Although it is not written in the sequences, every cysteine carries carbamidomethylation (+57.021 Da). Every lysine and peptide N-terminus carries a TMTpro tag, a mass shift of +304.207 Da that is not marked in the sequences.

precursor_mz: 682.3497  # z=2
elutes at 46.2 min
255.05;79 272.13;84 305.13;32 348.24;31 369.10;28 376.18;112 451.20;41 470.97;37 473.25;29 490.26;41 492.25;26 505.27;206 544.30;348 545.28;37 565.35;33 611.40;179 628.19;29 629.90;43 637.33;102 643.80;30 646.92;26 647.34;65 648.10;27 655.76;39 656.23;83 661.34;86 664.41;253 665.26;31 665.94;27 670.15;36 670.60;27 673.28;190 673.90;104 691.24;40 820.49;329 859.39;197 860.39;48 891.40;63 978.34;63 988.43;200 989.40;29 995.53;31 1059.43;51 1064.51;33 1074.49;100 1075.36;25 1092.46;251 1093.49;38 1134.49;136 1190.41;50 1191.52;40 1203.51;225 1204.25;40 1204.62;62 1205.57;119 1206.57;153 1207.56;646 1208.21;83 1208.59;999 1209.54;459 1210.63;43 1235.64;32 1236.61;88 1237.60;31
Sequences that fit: {"AEWEASNPR": 0.99}
Modified residues: only the fixed ones
Formula: C53[13C]7H91N15[15N]2O19
Monoisotopic mass: 1362.6853 Da
Bonds covered: 7 of 8
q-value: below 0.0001
Residues the ladder does not order: P8-R9
Peak labels:
255.05;79(y2-NH3) 272.13;84(y2) 305.13;32(unknown) 348.24;31(a1) 369.10;28(y3-NH3) 376.18;112(b1) 451.20;41(unknown) 470.97;37(unknown) 473.25;29(y4) 490.26;41(unknown) 492.25;26(unknown) 505.27;206(b2) 544.30;348(y5) 545.28;37(y5 M+1) 565.35;33(unknown) 611.40;179(unknown) 628.19;29(unknown) 629.90;43(unknown) 637.33;102(unknown) 643.80;30(unknown) 646.92;26(unknown) 647.34;65(unknown) 648.10;27(unknown) 655.76;39(unknown) 656.23;83(y6-NH3) 661.34;86(unknown) 664.41;253(unknown) 665.26;31(unknown) 665.94;27(unknown) 670.15;36(unknown) 670.60;27(unknown) 673.28;190(unknown) 673.90;104(unknown) 691.24;40(b3) 820.49;329(b4) 859.39;197(y7) 860.39;48(y7 M+1) 891.40;63(b5) 978.34;63(b6) 988.43;200(y8) 989.40;29(y8 M+1) 995.53;31(unknown) 1059.43;51(unknown) 1064.51;33(a7) 1074.49;100(b7-H2O) 1075.36;25(b7-H2O M+1) 1092.46;251(b7) 1093.49;38(b7 M+1) 1134.49;136(unknown) 1190.41;50(unknown) 1191.52;40(unknown) 1203.51;225(unknown) 1204.25;40(unknown) 1204.62;62(unknown) 1205.57;119(unknown) 1206.57;153(unknown) 1207.56;646(unknown) 1208.21;83(unknown) 1208.59;999(unknown) 1209.54;459(unknown) 1210.63;43(unknown) 1235.64;32(unknown) 1236.61;88(unknown) 1237.60;31(unknown)

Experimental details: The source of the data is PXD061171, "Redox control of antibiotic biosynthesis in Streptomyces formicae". Sample source (organism): Streptomyces formicae. Sample details: material: whole-cell biomass; medium: SFM agar; time: 5 days growth. Enzymatic digestion was performed using trypsin. Instrument and fragmentation method: Orbitrap Eclipse, CID. Fragment tolerance: 0.5 m/z.